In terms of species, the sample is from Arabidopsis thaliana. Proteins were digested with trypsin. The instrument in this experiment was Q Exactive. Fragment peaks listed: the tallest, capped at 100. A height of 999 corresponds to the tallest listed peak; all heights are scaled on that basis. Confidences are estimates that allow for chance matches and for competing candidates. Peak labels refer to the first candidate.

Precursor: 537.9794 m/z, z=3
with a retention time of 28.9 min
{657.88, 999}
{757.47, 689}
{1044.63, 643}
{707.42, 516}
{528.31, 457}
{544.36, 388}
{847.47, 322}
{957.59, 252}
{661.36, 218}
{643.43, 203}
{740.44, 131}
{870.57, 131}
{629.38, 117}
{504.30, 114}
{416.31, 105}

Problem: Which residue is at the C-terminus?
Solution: Lysine, i.e. K.

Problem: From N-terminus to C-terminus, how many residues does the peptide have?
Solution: Residue count: 16.

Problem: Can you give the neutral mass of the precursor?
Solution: The value is 1610.916 Da, the product of (m/z − 1.00728) and 3.

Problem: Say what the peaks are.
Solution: y15^3 (504.30) | y4 (544.36) | y12^2 (629.38) | y5 (643.43) | y13^2 (657.88) | y14^2 (707.42) | y6 (757.47) | y7 (870.57) | y8 (957.59) | y9 (1044.63)

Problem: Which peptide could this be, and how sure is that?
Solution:
  TPVGGGVSSLNVQLRK (confidence 99%)